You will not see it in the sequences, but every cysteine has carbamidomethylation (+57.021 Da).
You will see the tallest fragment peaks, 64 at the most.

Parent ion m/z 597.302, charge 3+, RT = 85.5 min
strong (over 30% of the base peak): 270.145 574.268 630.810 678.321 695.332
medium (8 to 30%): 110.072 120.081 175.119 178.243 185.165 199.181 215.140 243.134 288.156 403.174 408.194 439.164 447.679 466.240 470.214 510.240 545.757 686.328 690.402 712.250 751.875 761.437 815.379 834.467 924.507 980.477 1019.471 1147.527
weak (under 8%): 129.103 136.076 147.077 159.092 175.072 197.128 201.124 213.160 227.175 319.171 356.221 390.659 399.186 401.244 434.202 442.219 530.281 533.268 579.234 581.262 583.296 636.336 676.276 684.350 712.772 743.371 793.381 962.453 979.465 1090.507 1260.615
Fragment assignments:
ion	m/z
y1 +R	175.119
y3 +SG	319.171
y4 +F	466.240
y6 +PD	678.321
y7 +H	815.379
y7++	408.194
y8 +F	962.453
y9 +G	1019.471
y9++	510.240
y10 +A	1090.507
y10++	545.757
y11 +G	1147.527
y11++	574.268
y12 +L	1260.615
y12++	630.810
y13++ +E	695.332
y14++ +I	751.875
b2 +SS	175.072
b3 +L	288.156
b4 +I	401.244
b5 +E	530.281
y7-H2O++	399.186
y13-H2O++	686.328
b3-H2O	270.145
a2	147.077
LI-CO internal	199.181
SL internal	201.124
IE-CO internal	215.140
LI internal	227.175
IE internal	243.134
LIE internal	356.221
Imm-H	110.072
Imm-F	120.081
Candidate peptides:
1) SSLIELGAGFHPDFSGR, high, 99%
Mods: none
Elemental formula: C80H120N22O25
Theoretical neutral mass: 1788.8795 Da
Explained intensity: 71%
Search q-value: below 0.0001
Observed mass: 1788.884 Da
Residues the ladder does not order: P12-D13, S15-G16

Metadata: The sample under study is from Moorella thermoacetica ATCC 39073. Experimental condition: strain: ATCC 39073. The protease here was trypsin. The spectra come from Orbitrap Fusion Lumos, and fragmentation was by HCD.